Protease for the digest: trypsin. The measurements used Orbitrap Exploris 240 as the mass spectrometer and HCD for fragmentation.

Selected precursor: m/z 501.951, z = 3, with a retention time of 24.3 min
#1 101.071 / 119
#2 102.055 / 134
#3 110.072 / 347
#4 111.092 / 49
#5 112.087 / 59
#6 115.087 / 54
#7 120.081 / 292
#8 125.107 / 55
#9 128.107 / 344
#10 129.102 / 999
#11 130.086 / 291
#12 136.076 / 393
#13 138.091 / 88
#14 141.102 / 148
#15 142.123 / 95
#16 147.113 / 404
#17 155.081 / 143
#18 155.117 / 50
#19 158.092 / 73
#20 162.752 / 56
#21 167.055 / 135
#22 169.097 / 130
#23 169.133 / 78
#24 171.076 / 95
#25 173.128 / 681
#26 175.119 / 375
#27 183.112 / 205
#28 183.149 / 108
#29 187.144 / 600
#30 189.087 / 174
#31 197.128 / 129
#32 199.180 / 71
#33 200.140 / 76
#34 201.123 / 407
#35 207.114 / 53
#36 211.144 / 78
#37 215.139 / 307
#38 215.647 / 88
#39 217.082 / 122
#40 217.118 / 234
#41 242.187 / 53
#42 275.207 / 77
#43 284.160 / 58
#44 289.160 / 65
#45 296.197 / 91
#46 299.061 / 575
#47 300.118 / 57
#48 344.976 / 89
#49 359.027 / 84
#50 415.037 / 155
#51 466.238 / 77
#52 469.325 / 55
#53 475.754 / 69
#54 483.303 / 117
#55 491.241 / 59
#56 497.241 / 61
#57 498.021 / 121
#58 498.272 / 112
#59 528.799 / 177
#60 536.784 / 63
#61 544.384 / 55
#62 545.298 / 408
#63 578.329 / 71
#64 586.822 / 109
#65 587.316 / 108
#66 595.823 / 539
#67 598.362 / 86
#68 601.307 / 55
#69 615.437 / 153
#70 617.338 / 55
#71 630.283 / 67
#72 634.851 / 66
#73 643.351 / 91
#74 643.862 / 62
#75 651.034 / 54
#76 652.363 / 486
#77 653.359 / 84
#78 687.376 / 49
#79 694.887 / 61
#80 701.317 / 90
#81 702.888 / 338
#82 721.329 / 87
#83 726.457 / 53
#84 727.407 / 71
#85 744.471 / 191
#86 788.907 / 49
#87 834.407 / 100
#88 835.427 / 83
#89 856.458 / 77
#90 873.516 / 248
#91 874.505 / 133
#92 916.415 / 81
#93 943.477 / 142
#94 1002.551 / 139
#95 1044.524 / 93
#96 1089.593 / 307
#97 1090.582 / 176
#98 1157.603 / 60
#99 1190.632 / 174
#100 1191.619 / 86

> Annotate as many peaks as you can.
147.113 y1 +K; 275.207 y2 +K; 744.471 y6; 873.516 y7 +E; 1002.551 y8 +E; 1089.593 y9 +S; 545.298 y9(2+); 1190.632 y10 +T; 595.823 y10(2+); 652.363 y11(2+) +L; 702.888 y12(2+) +T; 201.123 b2 +VT; 129.102 y1-H2O; 130.086 y1-NH3; 726.457 y6-H2O; 536.784 y9-NH3(2+); 586.822 y10-H2O(2+); 183.112 b2-H2O; 296.197 b3-H2O; 173.128 a2; 469.325 internal ARLK; 102.055 Imm-E; 112.087 Imm-R-NH3

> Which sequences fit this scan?
VTLTSEEEARLKK - 0.99

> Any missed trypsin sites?
2, located after R10 and K12.